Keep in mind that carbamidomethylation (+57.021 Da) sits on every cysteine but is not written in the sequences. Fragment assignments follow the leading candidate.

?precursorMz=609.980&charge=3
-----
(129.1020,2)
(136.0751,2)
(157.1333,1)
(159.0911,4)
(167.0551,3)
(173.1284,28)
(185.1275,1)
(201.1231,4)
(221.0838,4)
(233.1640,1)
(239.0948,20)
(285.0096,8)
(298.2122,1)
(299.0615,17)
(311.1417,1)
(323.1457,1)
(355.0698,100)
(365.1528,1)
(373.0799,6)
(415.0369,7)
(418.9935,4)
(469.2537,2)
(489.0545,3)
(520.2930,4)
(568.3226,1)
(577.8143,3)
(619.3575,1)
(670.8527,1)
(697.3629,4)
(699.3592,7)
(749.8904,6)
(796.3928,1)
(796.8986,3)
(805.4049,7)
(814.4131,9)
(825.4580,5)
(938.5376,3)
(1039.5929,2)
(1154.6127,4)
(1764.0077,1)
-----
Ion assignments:
- a_2, 173.13
- y_13++, 814.41
- y_13-H2O++, 805.40
- y_11++, 699.36
- y_12++, 749.89
- y_6, 825.46
- y_5, 697.36
- b_2, 201.12
- y_8++, 520.29
- imm(W), 159.09
- y_9, 1154.61
- y_7, 938.54
- y_9++, 577.81
- y_3, 469.25
- y_8, 1039.59
- y_10++, 670.85
- y_4, 568.32
Peptide matches:
1) SIETGWDTLKEVFFR, very high, 99%
Monoisotopic mass: 1826.9203 Da
Share of listed intensity explained: 33%
Cleavages seen: 11 of 14
Residues the ladder does not order: S1-I2, F13-R15

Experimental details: The sample derives from Caenorhabditis elegans. The sample: material: whole worms; extract: tryptic digest of worm lysate. Digest: trypsin. Acquisition was done on Q Exactive.